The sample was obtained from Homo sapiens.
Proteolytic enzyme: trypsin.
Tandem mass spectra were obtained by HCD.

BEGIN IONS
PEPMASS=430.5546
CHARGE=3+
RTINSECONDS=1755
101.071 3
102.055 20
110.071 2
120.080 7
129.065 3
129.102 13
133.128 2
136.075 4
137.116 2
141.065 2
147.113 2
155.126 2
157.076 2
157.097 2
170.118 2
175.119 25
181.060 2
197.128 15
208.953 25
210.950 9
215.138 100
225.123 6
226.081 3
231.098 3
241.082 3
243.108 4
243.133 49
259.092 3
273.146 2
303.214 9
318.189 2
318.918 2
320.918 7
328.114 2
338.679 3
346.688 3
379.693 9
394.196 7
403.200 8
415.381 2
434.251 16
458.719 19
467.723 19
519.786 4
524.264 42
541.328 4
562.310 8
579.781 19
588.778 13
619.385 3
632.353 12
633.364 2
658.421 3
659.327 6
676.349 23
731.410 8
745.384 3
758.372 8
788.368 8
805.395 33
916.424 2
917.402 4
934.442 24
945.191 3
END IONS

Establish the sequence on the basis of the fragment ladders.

The neutral mass of the precursor (m/z 430.5546, 3+) is 1288.642 Da.

The y series goes from the C-terminus, and its starting value is water plus a proton (19.018):
y1 175.119: +156.101 = R
y2 303.214: +128.095 = K
y3 434.251: +131.037 = M
y4 562.310: +128.059 = Q
y5 676.349: +114.039 = N
y6 805.395: +129.046 = E
y7 934.442: +129.047 = E
Step from the final y ion to the whole peptide (MH+): 355.21 = a gap, left open

Partial sequence: {355.21}EENQMKR.

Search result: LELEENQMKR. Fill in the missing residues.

LEL weighs 355.211, for the gap of 355.21.
Whole peptide: calculated 1288.645 Da, measured 1288.642.

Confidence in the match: 0.99
Identified fragments: 101.07 is Q immonium; 102.06 is E immonium; 175.12 is y1; 215.14 is a2; 225.12 is b2-18; 231.10 is EE-28 internal; 241.08 is EE-18 internal; 243.11 is NQ internal; 243.13 is b2; 259.09 is EE internal; 273.15 is y4-17(2+); 303.21 is y2; 338.68 is y5(2+); 394.20 is y6-18(2+); 403.20 is y6(2+); 434.25 is y3; 458.72 is y7-18(2+); 467.72 is y7(2+); 524.26 is y8(2+); 562.31 is y4; 579.78 is y9-18(2+); 588.78 is y9(2+); 659.33 is y5-17; 676.35 is y5; 788.37 is y6-17; 805.40 is y6; 916.42 is y7-18; 917.40 is y7-17; 934.44 is y7